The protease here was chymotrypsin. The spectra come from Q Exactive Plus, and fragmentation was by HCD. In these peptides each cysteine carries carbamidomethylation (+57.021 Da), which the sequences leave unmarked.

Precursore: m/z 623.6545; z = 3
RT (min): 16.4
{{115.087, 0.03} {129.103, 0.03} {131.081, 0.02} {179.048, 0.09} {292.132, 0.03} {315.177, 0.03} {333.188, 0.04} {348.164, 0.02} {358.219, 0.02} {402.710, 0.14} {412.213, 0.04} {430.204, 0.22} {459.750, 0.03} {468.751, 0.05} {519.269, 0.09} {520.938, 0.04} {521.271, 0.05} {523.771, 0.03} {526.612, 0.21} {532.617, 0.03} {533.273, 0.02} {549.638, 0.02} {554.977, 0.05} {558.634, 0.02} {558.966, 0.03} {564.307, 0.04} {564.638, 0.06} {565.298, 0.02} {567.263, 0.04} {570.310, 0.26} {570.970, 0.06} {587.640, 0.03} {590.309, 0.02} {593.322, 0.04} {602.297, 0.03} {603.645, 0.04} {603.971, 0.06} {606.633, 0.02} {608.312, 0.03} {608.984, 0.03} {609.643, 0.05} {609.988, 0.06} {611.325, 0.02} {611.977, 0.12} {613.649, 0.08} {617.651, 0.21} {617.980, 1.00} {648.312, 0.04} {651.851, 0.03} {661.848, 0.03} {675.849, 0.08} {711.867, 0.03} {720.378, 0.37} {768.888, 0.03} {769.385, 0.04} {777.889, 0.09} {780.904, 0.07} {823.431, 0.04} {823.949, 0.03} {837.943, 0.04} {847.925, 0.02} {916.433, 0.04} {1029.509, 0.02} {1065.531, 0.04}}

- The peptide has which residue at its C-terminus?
  Cysteine, symbol C.

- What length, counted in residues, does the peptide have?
  15 residues in total.

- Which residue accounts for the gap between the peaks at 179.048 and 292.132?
  A gap of 113.084 fits leucine or isoleucine (L/I), residue mass 113.084.

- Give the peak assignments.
  * 179.048 = y1
* 292.132 = y2
* 519.269 = y4
* 648.312 = y5
* 402.710 = y6(2+)
* 523.771 = y8(2+)
* 651.851 = y10(2+)
* 720.378 = y11(2+)
* 777.889 = y12(2+)
* 315.177 = b3
* 430.204 = b4
* 567.263 = b5
* 348.164 = b6(2+)
* 412.213 = b7(2+)
* 468.751 = b8(2+)
* 1065.531 = b9
* 533.273 = b9(2+)
* 611.325 = b10(2+)
* 675.849 = b11(2+)
* 916.433 = y7-NH3
* 1029.509 = y8-NH3
* 711.867 = y11-NH3(2+)
* 768.888 = y12-H2O(2+)
* 769.385 = y12-NH3(2+)
* 459.750 = b8-H2O(2+)
* 780.904 = b13-NH3(2+)
* 131.081 = a2
* 617.651 = p-H2O(3+)
* 617.980 = p-NH3(3+)

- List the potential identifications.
  SARDHQKLEREARIC
Certainty: 0.99

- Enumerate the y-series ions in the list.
  y1, y2, y4, y5, y6, y8, y10, y11 and y12.

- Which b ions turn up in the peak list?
  b3, b4, b5, b6, b7, b8, b9, b10 and b11.

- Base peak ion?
  m/z 617.980, ion p-NH3(3+), the whole peptide after loss of ammonia.

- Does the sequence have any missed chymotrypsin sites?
  The enzyme failed to cut after L8, giving a count of 1.